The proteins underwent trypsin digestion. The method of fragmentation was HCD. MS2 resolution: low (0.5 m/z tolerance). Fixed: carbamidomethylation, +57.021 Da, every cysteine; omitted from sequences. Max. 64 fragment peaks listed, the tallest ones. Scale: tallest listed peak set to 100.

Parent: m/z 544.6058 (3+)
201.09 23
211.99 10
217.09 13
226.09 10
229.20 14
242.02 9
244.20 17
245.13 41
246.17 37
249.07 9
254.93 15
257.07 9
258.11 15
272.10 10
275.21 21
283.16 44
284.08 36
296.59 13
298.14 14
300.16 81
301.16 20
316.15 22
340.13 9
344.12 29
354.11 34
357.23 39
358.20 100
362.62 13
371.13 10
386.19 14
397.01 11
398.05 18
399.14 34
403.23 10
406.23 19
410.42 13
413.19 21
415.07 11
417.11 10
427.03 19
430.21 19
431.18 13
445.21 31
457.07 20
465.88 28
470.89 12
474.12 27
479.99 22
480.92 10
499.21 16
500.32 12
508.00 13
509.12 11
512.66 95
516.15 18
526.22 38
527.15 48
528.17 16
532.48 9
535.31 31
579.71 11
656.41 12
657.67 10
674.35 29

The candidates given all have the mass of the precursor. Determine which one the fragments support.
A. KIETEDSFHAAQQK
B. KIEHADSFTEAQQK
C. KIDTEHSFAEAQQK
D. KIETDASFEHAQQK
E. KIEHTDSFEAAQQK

E

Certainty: 0.99
Fragment ions:
275.21	y2
371.13	b3
403.23	y3
406.23	b7^2
474.12	y4
479.99	b8^2
512.66	y9^2
674.35	y6